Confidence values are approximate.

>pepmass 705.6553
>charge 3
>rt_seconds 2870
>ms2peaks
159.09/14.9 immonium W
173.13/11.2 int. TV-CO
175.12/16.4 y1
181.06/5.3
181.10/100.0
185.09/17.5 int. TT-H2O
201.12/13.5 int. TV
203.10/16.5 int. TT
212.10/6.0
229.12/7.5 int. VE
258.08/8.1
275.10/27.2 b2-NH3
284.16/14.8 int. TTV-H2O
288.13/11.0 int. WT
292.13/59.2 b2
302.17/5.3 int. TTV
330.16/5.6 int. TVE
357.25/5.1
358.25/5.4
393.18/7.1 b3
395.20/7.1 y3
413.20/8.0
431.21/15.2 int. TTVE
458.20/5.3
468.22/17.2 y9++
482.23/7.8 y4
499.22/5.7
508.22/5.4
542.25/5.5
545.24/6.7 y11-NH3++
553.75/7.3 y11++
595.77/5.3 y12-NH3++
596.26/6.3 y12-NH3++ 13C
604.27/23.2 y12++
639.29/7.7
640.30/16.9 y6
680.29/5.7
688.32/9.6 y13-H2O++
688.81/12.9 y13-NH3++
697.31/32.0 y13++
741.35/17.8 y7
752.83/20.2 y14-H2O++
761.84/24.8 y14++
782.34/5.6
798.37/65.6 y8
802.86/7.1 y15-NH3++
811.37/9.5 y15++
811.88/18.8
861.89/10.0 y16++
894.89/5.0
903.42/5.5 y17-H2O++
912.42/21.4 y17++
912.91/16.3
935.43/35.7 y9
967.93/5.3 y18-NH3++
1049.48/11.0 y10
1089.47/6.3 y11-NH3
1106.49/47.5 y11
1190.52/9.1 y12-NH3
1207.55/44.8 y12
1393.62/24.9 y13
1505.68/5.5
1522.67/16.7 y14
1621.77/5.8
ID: YQTTVEWTGNHGTGTSGYR, probability 99%
Monoisotopic mass: 2113.9453 Da
Error: -0.6 ppm
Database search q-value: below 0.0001
Species: Cupriavidus metallidurans

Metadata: The analysed material came from Cupriavidus metallidurans CH34. Experimental condition: medium: Tris-buffered mineral salt medium with sodium gluconate. Digestion was done with trypsin. Precursors were fragmented using HCD; instrument: Orbitrap Exploris 480.